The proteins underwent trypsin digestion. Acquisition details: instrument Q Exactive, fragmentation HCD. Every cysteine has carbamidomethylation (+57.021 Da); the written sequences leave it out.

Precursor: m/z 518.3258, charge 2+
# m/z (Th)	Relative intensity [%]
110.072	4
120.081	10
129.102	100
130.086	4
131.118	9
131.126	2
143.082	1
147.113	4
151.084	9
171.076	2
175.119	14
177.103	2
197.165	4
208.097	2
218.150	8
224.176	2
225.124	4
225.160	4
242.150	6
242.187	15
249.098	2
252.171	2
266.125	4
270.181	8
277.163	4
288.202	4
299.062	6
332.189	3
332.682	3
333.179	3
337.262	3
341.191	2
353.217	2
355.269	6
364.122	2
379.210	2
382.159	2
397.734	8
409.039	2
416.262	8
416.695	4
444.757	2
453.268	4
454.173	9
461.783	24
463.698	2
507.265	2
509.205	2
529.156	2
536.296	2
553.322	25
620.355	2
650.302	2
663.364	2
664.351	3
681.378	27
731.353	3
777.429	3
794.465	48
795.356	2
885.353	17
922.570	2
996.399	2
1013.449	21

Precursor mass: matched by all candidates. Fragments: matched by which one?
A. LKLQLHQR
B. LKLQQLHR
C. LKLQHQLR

C: LKLQHQLR. Matched b and y ions: 11 for A, 11 for B and 13 for C.

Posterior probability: 99%
Assignments:
imm(H) 110.072
y1 175.119
b2-H2O 224.176
b2-NH3 225.160
LQ internal 242.150
b2 242.187
QH internal 266.125
y4++ 277.163
y2 288.202
y5-NH3++ 332.682
b3-H2O 337.262
y5++ 341.191
b3 355.269
LQH internal 379.210
y6++ 397.734
y3 416.262
y7-NH3++ 453.268
y7++ 461.783
LQHQ internal 507.265
y4-NH3 536.296
y4 553.322
y5-NH3 664.351
y5 681.378
y6-NH3 777.429
y6 794.465
y7 922.570